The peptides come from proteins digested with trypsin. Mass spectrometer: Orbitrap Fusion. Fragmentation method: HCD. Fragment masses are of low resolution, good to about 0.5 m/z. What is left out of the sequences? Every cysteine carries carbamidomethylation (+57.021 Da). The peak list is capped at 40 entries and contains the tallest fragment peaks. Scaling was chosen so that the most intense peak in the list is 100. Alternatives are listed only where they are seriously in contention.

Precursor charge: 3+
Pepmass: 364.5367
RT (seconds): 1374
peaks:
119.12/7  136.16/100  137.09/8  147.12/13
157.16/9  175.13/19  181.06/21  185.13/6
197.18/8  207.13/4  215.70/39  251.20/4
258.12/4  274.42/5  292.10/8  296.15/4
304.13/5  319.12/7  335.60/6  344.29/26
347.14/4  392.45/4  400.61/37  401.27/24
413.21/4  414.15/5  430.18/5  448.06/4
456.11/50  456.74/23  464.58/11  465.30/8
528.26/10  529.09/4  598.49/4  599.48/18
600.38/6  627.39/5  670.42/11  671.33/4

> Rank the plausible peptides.
YQLAADRVR (very strong)

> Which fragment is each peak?
136.16 immonium Y
157.16 y1-H2O
175.13 y1
215.70 y3^2
292.10 b2
344.29 y6^2
400.61 y7^2
430.18 y3
464.58 y8^2
528.26 y4-NH3
529.09 y4-NH3 M+1
670.42 y6-NH3
671.33 y6-NH3 M+1